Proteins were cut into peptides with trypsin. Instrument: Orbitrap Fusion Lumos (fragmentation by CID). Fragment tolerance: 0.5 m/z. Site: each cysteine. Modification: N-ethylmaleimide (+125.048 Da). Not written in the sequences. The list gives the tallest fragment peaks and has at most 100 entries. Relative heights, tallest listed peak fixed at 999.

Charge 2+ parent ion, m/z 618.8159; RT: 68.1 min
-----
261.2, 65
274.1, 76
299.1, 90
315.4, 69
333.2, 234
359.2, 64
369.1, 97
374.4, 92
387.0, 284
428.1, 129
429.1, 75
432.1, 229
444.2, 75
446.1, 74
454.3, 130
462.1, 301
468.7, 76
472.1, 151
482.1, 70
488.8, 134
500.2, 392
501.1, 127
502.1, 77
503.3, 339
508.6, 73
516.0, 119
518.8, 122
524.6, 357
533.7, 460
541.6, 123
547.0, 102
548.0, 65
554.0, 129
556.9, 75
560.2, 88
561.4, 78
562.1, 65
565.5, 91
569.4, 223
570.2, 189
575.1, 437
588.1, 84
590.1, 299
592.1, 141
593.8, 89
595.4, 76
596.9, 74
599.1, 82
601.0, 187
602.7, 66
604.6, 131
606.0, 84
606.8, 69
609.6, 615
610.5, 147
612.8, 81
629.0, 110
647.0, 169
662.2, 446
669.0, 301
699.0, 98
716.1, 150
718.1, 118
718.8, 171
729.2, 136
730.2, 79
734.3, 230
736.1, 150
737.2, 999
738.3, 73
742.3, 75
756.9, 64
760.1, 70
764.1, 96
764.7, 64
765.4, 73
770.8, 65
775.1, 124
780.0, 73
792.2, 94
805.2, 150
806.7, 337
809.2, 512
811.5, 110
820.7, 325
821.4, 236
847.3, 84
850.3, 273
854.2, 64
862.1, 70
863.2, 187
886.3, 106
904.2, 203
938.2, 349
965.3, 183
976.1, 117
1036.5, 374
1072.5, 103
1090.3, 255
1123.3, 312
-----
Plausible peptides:
#1 LGQEFSIEWK (confidence 99%)
Modified residues: none | Elemental formula: C58H85N13O17 | Intensity explained: 26% | Bonds covered: 8 of 9 | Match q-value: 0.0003 | From protein: Sucrase-isomaltase, intestinal (Mgam2-ps, A0A571BDS5) | Taxon: Mus musculus | Observed mass: 1235.617 Da
Ion assignments: p-H2O++ (609.6), y6 (809.2), y8++ (533.7), y5 (662.2), y4 or b5 (575.1), y7 (938.2), y9 (1123.3), y3 (462.1), b9 (1090.3), b8 (904.2), b4 (428.1), b8-H2O (886.3), y6-NH3 (792.2), b3 (299.1)